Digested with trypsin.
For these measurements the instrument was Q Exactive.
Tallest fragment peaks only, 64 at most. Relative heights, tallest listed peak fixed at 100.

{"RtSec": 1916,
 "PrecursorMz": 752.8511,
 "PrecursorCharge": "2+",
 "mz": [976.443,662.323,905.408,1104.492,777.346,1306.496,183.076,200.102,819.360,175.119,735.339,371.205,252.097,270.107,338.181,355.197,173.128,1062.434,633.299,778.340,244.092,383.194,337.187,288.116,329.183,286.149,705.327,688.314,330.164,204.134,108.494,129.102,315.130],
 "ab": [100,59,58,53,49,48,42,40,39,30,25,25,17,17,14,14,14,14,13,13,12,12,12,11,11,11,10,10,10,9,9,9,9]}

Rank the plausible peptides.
{"EASLQAQDSGSQQR": 0.99}

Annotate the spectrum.
175.119 y1
183.076 b2-H2O
244.092 QD internal
270.107 b3-H2O
286.149 y2-NH3
288.116 b3
329.183 SLQ internal
383.194 b4-H2O
662.323 y6
777.346 y7
905.408 y8
976.443 y9
1104.492 y10
Likely interfering peptide: AQDENEGEFDHSK, 2+, precursor 753.31. Ions: b2 200.102, b3 315.130, y3 371.205, y5 633.299, y7 819.360